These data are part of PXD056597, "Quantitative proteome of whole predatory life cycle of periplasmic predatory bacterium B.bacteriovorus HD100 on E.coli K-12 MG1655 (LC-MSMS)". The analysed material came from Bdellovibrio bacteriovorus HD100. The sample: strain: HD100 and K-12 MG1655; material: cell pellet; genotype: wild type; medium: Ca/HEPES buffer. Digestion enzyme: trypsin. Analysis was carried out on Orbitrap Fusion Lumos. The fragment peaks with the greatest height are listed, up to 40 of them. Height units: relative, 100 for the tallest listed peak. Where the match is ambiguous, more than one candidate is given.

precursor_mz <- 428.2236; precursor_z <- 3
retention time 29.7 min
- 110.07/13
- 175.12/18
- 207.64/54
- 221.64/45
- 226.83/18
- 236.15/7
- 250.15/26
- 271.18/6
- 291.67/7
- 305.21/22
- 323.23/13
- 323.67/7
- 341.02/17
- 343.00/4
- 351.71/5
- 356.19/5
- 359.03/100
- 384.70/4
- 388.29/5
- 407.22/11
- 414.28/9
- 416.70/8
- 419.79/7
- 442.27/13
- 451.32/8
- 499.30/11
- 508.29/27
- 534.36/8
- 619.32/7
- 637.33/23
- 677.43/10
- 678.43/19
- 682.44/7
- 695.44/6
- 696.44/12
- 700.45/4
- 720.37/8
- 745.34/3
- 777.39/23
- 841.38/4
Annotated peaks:
y1 +R: 175.12
y4 +GYI: 508.29
y5 +E: 637.33
y7 +GM[Oxidation]: 841.38
b1 +[TMTpro]-H: 442.27
b1++: 221.64
b2 +G: 499.30
b2++: 250.15
b3++ +M[Oxidation]: 323.67
b5++ +EG: 416.70
y2-NH3: 271.18
y5-H2O: 619.32
y6-CH4SO: 720.37
y7-CH4SO: 777.39
a1: 414.28
Imm-H: 110.07
tag ion: 305.21
Candidate: [TMTpro]-HGM[Oxidation]EGYIR
Probability correct: 99%
Other contenders: none in contention
Modifications: a TMTpro tag on the N-terminus and oxidation on M3
Chemical formula: C49[13C]7H88N14[15N]2O16S
Intensity explained: 45%
Bonds covered: 6 of 7
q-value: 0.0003
Organism: Bdellovibrio bacteriovorus
Observed mass: 1281.649 Da
Residues the ladder does not order: Y6-I7